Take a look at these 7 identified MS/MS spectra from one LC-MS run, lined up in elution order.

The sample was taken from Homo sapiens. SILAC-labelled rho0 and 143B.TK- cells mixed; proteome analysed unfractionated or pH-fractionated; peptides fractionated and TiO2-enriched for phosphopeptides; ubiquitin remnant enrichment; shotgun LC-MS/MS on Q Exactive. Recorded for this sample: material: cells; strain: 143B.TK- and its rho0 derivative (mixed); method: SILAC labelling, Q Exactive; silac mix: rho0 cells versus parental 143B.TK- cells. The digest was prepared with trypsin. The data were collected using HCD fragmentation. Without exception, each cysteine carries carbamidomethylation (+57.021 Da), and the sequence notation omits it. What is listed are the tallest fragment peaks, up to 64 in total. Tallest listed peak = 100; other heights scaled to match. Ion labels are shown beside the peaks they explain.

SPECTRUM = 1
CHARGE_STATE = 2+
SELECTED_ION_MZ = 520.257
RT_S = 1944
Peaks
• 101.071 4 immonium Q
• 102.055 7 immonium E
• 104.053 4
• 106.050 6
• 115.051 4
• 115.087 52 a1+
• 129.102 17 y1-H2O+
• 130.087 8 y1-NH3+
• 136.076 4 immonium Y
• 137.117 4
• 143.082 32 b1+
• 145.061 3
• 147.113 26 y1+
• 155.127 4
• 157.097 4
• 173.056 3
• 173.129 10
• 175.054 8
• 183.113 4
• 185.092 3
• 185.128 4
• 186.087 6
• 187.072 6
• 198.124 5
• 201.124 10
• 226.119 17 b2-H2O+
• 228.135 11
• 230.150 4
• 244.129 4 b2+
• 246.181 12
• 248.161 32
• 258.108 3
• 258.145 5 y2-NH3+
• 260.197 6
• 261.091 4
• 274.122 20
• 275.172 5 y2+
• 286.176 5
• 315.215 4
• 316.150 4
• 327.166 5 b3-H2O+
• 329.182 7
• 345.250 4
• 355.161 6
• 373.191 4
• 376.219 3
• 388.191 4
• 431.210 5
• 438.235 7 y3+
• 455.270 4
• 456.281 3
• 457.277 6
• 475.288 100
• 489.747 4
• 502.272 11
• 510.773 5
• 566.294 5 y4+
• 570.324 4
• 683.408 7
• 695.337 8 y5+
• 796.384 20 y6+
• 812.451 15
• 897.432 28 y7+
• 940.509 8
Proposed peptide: [+43.0058]-VTTEQYQK (prob. 0.99)
Formula: C44H70N12O17 | Intensity explained: 39% | Cleavages seen: 7 of 7 | Protein: MICOS complex subunit MIC19 (CHCHD3, Q9NX63) | Measured neutral mass: 1038.499 Da

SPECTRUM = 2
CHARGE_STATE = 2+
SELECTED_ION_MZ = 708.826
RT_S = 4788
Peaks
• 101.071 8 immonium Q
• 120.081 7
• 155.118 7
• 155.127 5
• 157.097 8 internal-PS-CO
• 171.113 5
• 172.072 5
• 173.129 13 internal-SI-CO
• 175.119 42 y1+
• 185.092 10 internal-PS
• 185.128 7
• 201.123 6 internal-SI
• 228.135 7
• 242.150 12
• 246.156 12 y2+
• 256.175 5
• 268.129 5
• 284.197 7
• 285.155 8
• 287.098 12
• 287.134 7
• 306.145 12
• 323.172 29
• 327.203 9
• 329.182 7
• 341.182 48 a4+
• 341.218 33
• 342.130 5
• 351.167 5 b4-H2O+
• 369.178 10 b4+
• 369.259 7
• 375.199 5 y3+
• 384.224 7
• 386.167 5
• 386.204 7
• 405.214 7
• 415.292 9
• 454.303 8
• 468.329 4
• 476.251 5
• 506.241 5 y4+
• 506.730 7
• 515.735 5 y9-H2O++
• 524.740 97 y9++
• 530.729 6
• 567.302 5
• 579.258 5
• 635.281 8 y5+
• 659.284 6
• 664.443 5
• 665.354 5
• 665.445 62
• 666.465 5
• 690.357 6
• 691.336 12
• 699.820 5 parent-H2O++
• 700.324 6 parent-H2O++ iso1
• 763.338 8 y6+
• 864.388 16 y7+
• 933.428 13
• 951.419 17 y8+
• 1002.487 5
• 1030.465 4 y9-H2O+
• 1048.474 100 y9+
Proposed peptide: [-17.0265]-QGSIPSTQEMEAR (prob. 0.99)
Formula: C57H93N17O23S | Intensity explained: 53% | Cleavages seen: 9 of 12 | Protein: Abscission/NoCut checkpoint regulator (ZFYVE19, Q96K21) | Measured neutral mass: 1415.637 Da

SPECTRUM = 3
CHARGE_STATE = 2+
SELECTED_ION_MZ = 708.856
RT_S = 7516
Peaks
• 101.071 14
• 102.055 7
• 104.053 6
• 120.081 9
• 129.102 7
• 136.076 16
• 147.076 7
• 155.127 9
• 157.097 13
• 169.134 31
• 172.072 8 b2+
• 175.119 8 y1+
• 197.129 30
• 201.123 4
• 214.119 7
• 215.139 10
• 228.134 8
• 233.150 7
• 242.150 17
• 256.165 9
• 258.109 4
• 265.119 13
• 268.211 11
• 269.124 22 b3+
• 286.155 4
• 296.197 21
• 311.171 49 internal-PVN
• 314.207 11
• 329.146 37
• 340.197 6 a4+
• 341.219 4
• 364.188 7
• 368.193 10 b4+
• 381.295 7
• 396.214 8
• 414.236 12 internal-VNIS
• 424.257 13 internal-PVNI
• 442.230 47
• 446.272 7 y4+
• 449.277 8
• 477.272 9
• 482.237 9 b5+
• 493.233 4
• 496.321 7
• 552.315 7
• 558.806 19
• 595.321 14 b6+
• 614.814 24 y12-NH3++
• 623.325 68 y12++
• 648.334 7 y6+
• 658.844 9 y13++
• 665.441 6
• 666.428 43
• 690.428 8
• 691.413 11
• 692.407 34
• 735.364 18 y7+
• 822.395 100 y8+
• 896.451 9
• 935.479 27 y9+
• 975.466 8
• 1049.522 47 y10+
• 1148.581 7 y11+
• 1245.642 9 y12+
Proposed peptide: [+43.0058]-GAPVNISSSDLTGR (prob. 0.99)
Formula: C57H97N19O23 | Intensity explained: 46% | Cleavages seen: 10 of 13 | Protein: Casein kinase I isoform delta (CSNK1D, P48730) | Measured neutral mass: 1415.697 Da

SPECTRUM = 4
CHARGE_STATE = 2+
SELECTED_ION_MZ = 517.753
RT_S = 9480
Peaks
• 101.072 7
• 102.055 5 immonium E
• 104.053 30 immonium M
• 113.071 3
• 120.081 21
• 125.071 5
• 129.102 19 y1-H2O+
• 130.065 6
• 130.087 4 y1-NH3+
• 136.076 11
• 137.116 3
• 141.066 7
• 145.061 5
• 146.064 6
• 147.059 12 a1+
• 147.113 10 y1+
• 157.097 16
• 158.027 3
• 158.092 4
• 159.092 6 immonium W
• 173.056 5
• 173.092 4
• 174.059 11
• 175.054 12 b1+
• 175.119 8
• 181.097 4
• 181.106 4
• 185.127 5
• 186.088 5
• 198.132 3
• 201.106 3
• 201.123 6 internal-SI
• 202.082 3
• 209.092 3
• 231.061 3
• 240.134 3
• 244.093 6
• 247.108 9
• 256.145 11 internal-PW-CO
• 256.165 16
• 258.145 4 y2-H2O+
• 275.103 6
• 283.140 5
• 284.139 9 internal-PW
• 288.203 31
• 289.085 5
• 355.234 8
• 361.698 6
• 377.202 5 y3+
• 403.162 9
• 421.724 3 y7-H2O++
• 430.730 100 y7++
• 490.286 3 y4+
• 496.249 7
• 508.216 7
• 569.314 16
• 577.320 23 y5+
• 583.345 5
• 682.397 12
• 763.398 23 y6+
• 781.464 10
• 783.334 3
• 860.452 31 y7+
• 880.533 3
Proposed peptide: [+43.0058]-MPWSITEK (prob. 0.99)
Formula: C46H71N11O14S | Intensity explained: 49% | Cleavages seen: 6 of 7 | Protein: Exosome complex exonuclease RRP44 (DIS3, Q9Y2L1) | Measured neutral mass: 1033.491 Da

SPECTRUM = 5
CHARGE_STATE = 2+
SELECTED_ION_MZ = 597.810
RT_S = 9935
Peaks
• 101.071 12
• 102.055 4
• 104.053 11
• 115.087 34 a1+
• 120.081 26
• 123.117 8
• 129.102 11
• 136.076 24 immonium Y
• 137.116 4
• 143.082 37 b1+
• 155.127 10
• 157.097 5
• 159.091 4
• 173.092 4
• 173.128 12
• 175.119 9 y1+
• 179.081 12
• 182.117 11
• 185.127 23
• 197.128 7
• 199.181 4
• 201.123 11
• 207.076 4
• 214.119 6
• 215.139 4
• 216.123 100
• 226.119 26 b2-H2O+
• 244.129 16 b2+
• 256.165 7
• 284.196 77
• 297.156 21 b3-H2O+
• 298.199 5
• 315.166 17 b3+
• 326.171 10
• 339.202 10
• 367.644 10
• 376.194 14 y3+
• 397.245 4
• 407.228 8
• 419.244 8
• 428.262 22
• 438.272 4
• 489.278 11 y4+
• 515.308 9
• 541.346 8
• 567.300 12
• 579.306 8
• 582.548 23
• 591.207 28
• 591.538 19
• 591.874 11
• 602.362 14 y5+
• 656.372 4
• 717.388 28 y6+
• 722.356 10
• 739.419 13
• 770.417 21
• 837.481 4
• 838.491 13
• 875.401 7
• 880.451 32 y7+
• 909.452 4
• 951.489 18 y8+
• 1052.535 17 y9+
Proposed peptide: [+43.0058]-VTAYDLLSNR (prob. 0.99)
Formula: C51H83N15O18 | Intensity explained: 33% | Cleavages seen: 8 of 9 | Protein: PMS1 protein homolog 1 (PMS1, P54277) | Measured neutral mass: 1193.605 Da

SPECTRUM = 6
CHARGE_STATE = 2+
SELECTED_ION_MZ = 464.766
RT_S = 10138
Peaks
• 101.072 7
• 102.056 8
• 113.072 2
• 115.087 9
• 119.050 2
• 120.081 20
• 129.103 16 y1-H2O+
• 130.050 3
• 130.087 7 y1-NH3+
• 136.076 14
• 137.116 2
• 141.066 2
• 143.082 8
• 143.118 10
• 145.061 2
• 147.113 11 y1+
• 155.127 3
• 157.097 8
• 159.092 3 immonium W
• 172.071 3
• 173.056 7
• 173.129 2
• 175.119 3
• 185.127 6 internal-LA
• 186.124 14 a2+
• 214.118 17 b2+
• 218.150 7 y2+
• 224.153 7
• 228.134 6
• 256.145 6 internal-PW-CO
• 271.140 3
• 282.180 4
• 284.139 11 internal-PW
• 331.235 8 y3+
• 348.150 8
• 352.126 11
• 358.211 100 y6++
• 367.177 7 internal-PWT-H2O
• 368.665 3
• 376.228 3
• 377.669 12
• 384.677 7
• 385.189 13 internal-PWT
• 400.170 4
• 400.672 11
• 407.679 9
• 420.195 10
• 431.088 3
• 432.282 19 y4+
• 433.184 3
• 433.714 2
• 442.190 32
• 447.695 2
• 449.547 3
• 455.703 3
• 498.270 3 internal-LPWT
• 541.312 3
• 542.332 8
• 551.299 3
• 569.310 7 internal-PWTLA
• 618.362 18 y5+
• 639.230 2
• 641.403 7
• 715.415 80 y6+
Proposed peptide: [+43.0058]-GLPWTLAK (prob. 0.99)
Formula: C44H69N11O11 | Intensity explained: 55% | Cleavages seen: 6 of 7 | Protein: Oxaloacetate tautomerase FAHD1, mitochondrial (FAHD1, Q6P587) | Measured neutral mass: 927.517 Da

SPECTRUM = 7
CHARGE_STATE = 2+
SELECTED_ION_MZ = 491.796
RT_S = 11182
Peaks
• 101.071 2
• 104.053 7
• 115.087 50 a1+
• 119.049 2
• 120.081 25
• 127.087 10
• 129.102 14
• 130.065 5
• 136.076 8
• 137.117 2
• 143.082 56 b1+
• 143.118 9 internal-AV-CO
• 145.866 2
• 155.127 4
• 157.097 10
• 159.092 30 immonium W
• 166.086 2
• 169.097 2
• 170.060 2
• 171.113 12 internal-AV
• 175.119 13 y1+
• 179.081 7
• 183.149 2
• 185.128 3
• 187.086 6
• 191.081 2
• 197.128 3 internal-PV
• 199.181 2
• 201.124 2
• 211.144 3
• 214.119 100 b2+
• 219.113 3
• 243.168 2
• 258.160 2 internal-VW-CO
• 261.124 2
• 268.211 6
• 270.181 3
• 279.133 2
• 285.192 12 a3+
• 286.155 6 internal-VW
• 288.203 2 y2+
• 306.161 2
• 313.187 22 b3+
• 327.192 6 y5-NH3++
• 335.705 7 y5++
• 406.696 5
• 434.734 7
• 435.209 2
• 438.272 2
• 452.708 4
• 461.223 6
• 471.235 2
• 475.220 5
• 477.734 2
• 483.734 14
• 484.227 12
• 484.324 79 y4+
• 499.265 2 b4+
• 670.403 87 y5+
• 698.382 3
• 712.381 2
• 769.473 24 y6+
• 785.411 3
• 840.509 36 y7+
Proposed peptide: [+43.0058]-VAVWPVLR (prob. 0.99)
Formula: C47H75N13O10 | Intensity explained: 72% | Cleavages seen: 6 of 7 | Protein: ATPase family gene 2 protein homolog B (AFG2B, Q9BVQ7) | Measured neutral mass: 981.577 Da